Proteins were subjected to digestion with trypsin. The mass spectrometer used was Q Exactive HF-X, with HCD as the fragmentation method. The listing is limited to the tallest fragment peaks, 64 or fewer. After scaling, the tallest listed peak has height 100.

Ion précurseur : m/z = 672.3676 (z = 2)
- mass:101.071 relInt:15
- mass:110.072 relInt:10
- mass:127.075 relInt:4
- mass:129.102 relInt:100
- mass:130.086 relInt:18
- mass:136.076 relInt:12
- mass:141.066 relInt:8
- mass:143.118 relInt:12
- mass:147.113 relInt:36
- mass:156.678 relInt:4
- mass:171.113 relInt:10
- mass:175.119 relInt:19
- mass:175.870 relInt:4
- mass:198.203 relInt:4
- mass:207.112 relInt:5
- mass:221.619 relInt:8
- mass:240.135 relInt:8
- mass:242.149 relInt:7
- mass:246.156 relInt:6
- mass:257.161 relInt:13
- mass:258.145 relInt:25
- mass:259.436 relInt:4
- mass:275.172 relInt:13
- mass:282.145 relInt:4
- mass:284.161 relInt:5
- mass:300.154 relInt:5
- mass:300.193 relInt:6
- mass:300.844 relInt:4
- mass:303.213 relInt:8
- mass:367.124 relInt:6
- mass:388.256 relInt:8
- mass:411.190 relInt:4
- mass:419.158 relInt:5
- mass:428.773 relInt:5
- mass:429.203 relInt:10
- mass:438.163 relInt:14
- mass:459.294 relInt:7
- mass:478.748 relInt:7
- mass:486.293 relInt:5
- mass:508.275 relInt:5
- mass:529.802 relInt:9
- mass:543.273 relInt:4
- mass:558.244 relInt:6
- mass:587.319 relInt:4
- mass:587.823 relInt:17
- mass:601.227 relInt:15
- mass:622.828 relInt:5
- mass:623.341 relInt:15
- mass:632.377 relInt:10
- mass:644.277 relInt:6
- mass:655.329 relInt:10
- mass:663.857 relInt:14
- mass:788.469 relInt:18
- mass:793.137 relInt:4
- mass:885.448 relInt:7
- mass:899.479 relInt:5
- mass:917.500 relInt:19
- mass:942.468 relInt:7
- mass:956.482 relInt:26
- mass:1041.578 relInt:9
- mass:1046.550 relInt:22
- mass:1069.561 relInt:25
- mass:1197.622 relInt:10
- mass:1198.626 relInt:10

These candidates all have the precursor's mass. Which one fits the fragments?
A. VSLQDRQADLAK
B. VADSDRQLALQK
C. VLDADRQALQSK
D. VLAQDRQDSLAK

B. For the b and y ions, the match counts are 5 for A, 14 for B, 3 for C and 3 for D.

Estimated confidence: 99%
Matched peaks:
- Imm-Q, 101.071
- y1-H2O, 129.102
- y1-NH3, 130.086
- a2, 143.118
- y1, 147.113
- b2, 171.113
- y2-H2O, 257.161
- a3, 258.145
- y2, 275.172
- y3, 388.256
- y7++, 428.773
- y4, 459.294
- b9++, 478.748
- y9++, 529.802
- y10++, 587.319
- y11++, 622.828
- parent-NH3++, 663.857
- b8, 885.448
- b9, 956.482
- y9-NH3, 1041.578
- b10, 1069.561
- b11, 1197.622
- b11 isotope, 1198.626